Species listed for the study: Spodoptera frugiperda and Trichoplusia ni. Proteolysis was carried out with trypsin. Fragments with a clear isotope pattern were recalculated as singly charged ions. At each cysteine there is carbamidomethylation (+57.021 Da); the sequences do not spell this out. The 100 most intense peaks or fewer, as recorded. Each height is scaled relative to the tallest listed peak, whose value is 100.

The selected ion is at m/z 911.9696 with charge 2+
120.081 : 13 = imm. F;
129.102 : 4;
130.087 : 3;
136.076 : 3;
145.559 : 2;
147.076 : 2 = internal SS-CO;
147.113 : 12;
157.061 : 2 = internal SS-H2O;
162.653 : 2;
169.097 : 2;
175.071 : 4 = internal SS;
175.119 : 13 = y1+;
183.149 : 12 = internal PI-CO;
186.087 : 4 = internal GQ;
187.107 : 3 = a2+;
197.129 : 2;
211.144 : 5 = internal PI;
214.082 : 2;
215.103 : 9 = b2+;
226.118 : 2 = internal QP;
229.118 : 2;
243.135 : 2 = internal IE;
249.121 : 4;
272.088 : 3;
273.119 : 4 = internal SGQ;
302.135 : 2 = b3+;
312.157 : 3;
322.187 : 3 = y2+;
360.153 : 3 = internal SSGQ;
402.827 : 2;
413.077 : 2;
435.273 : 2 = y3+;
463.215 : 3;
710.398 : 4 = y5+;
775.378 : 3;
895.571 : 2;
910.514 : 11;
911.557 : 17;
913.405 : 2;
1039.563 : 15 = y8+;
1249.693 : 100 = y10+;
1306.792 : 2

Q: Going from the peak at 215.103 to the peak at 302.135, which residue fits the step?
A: The difference is 87.032, which corresponds to serine (S), residue mass 87.032.

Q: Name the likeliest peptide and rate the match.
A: VDSSGQPIESIFQLFR [0.99]

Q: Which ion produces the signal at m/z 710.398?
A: That's y5+ at m/z 710.398, in other words the last 5 residues (FQLFR), charge 1+.